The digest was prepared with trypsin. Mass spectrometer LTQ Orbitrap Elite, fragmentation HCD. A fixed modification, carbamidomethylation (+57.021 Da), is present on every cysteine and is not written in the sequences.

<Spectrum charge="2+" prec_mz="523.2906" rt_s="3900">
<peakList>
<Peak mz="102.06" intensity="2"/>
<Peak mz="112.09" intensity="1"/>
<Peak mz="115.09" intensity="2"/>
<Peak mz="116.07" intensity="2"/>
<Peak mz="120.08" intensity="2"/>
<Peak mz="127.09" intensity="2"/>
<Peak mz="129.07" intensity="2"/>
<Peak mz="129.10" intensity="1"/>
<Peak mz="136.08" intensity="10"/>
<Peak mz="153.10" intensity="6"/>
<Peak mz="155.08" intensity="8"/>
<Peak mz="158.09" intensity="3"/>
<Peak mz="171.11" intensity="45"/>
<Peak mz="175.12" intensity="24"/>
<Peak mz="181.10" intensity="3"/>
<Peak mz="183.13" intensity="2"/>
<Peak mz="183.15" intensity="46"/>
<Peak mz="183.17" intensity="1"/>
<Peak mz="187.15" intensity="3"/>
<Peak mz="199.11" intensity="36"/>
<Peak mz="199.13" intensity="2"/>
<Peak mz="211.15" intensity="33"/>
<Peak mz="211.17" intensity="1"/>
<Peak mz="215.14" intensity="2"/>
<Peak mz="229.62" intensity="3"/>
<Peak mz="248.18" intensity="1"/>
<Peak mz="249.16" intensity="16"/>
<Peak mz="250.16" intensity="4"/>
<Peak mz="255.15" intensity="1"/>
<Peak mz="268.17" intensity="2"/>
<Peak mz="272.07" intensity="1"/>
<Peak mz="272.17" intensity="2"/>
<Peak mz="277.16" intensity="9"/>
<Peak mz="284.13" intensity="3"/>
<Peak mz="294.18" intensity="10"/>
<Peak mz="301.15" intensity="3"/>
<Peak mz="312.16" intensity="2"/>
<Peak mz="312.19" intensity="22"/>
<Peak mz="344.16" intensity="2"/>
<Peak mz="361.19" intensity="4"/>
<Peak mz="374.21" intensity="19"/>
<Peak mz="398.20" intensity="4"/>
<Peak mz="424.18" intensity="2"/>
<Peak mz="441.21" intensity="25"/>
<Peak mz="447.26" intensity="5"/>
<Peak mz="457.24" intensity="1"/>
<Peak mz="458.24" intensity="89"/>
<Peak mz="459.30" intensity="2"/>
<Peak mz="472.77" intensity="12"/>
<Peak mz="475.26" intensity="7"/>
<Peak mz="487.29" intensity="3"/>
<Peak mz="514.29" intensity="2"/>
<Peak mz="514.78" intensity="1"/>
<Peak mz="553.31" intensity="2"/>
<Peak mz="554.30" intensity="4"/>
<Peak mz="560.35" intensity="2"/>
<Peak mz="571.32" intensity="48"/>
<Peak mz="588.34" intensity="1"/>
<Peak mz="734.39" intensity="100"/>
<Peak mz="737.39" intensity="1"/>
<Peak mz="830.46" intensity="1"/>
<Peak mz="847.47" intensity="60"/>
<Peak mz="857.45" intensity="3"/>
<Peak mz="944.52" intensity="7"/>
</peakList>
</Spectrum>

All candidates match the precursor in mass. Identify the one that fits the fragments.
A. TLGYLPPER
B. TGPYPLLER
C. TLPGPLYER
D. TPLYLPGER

(D)

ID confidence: secure
What each peak is: [(102.06, "imm. E"), (112.09, "imm. R-NH3"), (127.09, "int. PG-CO"), (136.08, "imm. Y"), (155.08, "int. PG"), (158.09, "y1-NH3"), (171.11, "a2"), (175.12, "y1"), (181.10, "b2-H2O"), (183.15, "int. PL-CO"), (199.11, "b2"), (211.15, "int. PL"), (229.62, "y4(2+)"), (249.16, "int. LY-CO"), (268.17, "int. LPG"), (277.16, "int. LY"), (284.13, "int. PGE"), (294.18, "b3-H2O"), (312.19, "b3"), (344.16, "y3-NH3"), (361.19, "y3"), (374.21, "int. PLY"), (441.21, "y4-NH3"), (447.26, "a4"), (457.24, "b4-H2O"), (458.24, "y4"), (472.77, "y8(2+)"), (475.26, "b4"), (487.29, "int. PLYL"), (514.29, "prec-H2O(2+)"), (514.78, "prec-NH3(2+)"), (553.31, "y5-H2O"), (554.30, "y5-NH3"), (560.35, "a5"), (571.32, "y5"), (588.34, "b5"), (734.39, "y6"), (847.47, "y7"), (944.52, "y8")]